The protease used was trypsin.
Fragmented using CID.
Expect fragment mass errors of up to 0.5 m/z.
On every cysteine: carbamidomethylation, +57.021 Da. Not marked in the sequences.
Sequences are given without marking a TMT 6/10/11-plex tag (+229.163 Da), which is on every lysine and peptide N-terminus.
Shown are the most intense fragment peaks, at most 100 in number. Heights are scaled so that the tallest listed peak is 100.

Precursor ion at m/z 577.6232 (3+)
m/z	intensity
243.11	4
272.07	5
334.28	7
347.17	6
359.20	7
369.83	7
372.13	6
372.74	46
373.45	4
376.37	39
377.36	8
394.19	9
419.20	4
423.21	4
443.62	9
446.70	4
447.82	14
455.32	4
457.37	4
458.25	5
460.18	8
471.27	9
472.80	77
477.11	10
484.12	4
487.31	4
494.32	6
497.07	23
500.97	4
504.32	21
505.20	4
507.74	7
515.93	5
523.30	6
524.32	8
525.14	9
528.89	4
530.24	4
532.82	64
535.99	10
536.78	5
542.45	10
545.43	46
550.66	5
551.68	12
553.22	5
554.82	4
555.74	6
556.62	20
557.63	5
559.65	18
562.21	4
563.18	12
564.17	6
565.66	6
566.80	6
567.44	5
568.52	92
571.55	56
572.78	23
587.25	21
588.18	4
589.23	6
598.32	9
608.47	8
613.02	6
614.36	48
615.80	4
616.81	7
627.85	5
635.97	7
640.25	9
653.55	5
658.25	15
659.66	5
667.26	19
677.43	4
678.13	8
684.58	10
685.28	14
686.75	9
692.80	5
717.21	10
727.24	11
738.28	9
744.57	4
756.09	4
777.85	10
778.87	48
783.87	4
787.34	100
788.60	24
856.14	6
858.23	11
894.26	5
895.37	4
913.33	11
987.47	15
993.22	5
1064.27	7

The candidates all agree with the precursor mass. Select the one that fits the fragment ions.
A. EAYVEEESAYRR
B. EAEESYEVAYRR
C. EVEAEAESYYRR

Answer: C

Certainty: 99%
Assigned peaks: 359.20 -> b1 | 372.74 -> y5++ | 458.25 -> b2 | 472.80 -> y7++ | 571.55 -> prec-H2O+++ | 587.25 -> b3 | 588.18 -> b3 iso1 | 640.25 -> b4-H2O or y4-NH3 | 658.25 -> b4 | 686.75 -> y11++ | 778.87 -> b11++ | 787.34 -> b5 | 987.47 -> b7